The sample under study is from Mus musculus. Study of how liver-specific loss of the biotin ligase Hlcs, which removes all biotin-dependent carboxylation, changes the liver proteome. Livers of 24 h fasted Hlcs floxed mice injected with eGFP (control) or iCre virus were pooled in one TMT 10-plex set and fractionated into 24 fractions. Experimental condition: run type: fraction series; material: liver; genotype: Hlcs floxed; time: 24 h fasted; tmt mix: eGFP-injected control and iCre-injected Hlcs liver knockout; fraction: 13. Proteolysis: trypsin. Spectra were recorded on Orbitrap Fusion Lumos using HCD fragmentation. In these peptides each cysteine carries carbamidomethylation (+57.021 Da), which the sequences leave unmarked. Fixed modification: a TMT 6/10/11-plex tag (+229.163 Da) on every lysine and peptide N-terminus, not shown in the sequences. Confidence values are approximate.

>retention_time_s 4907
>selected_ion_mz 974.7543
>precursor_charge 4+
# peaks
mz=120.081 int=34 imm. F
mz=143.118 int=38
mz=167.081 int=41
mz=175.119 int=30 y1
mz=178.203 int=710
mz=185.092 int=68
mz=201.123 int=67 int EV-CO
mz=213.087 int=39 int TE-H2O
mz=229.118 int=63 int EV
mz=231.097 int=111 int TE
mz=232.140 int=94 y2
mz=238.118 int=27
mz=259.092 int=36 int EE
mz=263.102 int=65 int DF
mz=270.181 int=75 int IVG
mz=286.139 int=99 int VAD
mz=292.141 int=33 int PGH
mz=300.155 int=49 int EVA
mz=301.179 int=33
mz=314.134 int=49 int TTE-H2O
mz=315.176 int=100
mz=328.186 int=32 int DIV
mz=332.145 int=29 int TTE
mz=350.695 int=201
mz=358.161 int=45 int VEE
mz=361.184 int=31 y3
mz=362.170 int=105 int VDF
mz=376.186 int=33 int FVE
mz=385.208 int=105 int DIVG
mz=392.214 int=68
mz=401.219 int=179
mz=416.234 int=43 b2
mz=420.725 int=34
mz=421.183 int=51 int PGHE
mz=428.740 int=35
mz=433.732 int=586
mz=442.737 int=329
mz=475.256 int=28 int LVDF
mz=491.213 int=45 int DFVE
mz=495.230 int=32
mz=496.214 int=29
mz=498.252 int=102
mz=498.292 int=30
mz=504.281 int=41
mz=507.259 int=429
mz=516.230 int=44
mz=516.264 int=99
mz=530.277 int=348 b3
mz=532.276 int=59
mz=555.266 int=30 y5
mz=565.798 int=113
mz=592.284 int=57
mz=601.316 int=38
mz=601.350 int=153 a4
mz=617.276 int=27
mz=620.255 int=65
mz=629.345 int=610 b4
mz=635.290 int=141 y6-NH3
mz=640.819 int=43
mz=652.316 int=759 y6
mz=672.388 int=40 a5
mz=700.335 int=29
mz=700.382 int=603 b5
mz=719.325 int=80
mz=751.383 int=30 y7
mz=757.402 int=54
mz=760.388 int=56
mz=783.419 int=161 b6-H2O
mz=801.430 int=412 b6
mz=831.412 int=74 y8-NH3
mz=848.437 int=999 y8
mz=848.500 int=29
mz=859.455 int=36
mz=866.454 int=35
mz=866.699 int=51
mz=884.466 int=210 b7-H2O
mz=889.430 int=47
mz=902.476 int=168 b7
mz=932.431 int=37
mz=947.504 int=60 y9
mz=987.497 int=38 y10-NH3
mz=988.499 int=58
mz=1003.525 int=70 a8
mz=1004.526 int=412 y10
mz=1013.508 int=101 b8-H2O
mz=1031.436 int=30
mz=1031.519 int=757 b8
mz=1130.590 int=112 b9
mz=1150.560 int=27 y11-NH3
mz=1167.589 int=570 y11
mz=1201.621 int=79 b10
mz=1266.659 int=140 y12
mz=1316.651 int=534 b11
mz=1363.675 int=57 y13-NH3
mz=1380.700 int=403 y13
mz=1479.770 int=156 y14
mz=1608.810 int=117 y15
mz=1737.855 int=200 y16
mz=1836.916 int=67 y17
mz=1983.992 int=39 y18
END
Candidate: GENVATTEVADIVGLVDFVEEVNVYGVPVPGHEGR
Reliability: 0.99
Mods: only the fixed ones
Calculated mass: 3894.9843 Da
Backbone bonds with an ion: 27 of 34
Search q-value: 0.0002
From protein: Long-chain fatty acid transport protein 2 (Slc27a2, O35488)
Position in protein: 489-523
Observed mass: 3894.988 Da
Order not shown by the fragments: G1-E2, I12-D17, G31-H32